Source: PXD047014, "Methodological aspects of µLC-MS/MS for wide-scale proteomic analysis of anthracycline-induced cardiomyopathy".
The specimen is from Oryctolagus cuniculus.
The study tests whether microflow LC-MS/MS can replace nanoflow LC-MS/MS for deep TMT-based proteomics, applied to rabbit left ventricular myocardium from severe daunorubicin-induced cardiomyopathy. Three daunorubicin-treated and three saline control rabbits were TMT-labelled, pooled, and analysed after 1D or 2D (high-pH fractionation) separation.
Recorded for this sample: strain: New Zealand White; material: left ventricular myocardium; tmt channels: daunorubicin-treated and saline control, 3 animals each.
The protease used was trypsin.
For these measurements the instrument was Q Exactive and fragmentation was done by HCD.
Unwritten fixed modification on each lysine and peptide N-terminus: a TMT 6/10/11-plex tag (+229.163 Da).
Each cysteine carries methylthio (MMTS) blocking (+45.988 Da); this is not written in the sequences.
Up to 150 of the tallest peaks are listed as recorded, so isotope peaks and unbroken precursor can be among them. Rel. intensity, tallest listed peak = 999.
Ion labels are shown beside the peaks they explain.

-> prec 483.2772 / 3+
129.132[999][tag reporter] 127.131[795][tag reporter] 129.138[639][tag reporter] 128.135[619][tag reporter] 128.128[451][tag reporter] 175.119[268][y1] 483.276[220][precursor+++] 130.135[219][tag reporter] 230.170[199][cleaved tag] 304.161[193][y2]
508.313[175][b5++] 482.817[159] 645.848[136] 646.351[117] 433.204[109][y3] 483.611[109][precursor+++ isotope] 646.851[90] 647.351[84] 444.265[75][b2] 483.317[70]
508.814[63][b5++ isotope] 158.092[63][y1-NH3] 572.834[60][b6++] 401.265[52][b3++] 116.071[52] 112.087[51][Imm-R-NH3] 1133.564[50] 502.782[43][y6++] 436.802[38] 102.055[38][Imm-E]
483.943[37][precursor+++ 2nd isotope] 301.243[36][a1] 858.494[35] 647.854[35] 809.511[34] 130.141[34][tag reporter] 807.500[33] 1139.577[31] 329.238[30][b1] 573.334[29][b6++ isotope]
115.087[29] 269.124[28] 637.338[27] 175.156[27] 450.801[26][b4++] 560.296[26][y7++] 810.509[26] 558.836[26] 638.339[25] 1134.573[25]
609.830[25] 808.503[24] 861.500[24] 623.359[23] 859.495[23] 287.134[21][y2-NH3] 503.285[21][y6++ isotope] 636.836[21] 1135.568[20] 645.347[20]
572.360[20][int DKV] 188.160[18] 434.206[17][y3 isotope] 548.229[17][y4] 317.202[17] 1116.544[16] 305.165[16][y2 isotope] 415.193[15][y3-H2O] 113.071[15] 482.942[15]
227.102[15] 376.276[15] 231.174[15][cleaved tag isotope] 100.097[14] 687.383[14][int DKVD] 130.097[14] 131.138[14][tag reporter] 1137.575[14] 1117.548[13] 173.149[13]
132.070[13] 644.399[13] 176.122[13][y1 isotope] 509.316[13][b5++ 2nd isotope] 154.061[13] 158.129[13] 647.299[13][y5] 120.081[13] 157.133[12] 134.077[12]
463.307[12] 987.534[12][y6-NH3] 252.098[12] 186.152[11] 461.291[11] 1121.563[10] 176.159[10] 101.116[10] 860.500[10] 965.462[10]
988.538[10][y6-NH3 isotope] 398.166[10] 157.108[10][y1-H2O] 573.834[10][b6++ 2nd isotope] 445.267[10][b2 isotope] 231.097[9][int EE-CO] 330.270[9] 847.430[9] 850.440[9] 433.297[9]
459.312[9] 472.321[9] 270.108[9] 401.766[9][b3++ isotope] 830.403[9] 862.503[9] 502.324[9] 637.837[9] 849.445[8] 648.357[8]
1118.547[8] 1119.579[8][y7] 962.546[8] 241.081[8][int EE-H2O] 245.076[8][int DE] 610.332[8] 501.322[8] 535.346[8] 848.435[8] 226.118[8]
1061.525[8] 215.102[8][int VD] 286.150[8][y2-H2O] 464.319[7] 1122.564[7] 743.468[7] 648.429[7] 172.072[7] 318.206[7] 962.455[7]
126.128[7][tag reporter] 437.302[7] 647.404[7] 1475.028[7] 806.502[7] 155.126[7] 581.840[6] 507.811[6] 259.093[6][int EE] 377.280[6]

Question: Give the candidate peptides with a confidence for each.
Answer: VDKVDEER
Conf.: 99%
Alternatives: none found

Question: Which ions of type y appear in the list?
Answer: y1, y2, y3, y4, y5, y6 and y7.